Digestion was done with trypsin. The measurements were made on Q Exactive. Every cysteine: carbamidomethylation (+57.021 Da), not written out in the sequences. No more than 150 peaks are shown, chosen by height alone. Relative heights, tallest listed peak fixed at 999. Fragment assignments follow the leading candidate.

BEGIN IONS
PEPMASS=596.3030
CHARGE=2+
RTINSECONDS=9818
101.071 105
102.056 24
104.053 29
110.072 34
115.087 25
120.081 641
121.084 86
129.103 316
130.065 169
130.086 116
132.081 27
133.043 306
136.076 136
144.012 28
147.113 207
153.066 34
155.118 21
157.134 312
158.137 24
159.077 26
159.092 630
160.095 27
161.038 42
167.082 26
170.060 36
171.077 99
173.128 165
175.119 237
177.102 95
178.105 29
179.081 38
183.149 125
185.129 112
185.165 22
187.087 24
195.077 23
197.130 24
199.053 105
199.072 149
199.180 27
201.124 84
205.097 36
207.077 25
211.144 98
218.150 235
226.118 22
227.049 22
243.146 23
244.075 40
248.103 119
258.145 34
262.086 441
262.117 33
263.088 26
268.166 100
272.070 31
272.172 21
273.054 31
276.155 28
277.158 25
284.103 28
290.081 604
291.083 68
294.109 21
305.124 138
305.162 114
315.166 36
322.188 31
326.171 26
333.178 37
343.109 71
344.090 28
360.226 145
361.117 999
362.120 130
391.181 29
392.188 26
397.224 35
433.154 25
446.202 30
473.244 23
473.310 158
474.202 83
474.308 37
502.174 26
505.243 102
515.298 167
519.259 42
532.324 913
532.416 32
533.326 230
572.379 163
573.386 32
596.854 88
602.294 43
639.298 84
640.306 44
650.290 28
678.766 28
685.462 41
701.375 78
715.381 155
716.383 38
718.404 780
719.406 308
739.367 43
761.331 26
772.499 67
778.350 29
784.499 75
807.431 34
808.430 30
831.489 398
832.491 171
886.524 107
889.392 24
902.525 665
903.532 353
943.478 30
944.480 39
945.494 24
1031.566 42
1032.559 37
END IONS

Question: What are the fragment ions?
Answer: y1 175.119, y2 322.188, y4 532.324, y5 718.404, y6 831.489, y7 902.525, y8 1031.566, b2 290.081, b3 361.117, b4 474.202, y2-NH3 305.162, y4-NH3 515.298, y5-NH3 701.375, b2-H2O 272.070, b3-H2O 343.109, a1 133.043, a2 262.086, internal AL-CO 157.134, internal PI-CO 183.149, internal AL 185.129, internal PI 211.144, internal LWP 397.224, Imm-E 102.056, Imm-F 120.081, Imm-W 159.092, Imm-F iso1 121.084, internal AL-CO iso1 158.137, Imm-W iso1 160.095, a2 iso1 263.088, b2 iso1 291.083, b3 iso1 362.120, y4 iso1 533.326, y5 iso1 719.406, y6 iso1 832.491, y7 iso1 903.532

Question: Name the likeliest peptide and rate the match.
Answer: CEALWPIFR (confidence 99%)
Probably co-isolated: NKFDPLWNSLVIGGVK (3+, m/z 596.33): y1 147.113, b2 243.146, y4 360.226, y5 473.310, b4 505.243, y6 572.379, b5 602.294, y7 685.462, b6 715.381